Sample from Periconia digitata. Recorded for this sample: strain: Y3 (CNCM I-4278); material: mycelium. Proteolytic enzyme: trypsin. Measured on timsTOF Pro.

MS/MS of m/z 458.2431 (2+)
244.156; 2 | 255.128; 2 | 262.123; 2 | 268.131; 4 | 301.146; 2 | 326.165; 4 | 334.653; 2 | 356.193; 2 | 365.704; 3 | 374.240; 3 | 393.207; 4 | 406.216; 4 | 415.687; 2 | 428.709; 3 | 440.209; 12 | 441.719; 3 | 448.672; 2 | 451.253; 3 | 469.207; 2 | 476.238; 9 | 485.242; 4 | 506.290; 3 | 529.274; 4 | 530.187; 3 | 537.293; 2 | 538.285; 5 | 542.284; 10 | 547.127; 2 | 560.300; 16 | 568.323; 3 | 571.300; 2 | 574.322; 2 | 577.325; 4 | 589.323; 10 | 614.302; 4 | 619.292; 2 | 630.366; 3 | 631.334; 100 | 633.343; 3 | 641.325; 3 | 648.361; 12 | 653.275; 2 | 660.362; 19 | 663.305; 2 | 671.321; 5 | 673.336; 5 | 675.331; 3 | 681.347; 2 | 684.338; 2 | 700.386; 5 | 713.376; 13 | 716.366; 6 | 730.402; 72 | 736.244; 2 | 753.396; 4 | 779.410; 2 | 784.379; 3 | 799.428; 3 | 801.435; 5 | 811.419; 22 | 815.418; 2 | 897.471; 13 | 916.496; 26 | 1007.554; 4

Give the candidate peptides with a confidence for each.
NAVAGENLK
Assignment confidence: 99%

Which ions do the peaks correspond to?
{"268.131": "b3-17", "356.193": "b4", "365.704": "y7^2+", "374.240": "y3", "542.284": "y5-18", "560.300": "y5", "614.302": "y6-17", "631.334": "y6", "713.376": "y7-17", "730.402": "y7", "801.435": "y8"}

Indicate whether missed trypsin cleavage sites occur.
None.

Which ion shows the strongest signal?
The peak at m/z 631.334 is the ion y6, which here means the last 6 residues (AGENLK), charge 1+.